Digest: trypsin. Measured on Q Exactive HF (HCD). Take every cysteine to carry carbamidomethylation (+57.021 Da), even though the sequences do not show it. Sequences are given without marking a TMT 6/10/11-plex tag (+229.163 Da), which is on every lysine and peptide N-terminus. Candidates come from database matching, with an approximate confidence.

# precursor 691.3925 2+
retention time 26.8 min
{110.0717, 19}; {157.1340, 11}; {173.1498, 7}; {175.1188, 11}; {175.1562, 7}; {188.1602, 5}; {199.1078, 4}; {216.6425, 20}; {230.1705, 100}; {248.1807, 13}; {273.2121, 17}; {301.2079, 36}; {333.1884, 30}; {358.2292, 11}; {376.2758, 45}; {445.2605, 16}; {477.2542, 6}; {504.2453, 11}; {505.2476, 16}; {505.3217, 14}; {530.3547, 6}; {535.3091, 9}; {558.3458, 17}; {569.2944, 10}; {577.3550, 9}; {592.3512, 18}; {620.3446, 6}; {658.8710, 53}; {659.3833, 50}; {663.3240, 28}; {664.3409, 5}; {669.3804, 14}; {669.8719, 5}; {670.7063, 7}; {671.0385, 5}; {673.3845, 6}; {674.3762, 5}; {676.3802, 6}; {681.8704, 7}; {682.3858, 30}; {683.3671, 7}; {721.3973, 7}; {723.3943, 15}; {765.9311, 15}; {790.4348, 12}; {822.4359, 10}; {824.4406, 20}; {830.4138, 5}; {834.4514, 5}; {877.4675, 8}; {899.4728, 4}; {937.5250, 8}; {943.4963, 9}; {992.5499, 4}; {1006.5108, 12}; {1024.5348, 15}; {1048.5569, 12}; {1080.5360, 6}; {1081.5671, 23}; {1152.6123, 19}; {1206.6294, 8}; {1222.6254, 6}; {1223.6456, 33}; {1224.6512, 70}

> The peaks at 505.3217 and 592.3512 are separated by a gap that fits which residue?
Gap: 87.0295 | Match: serine (S) | Residue mass: 87.0320

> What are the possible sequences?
{"AGSLTMSEK": "firm"}

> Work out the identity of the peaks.
intact tag 230.1705
y1 376.2758
b1 301.2079
p-H2O++ 682.3858
y5 824.4406
y3 592.3512
a1 273.2121
b4 558.3458
b3 445.2605
y4 723.3943
y2 505.3217
b8 1006.5108
b6 790.4348
b2 358.2292
y6 937.5250
b7 877.4675
a4 530.3547

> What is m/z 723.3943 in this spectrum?
The ion at m/z 723.3943 is y4, corresponding to the last 4 residues (MSEK), charge 1+.

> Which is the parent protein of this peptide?
UTP--glucose-1-phosphate uridylyltransferase (Ugp2, A0A9K3Y8H8), residues 413 to 421.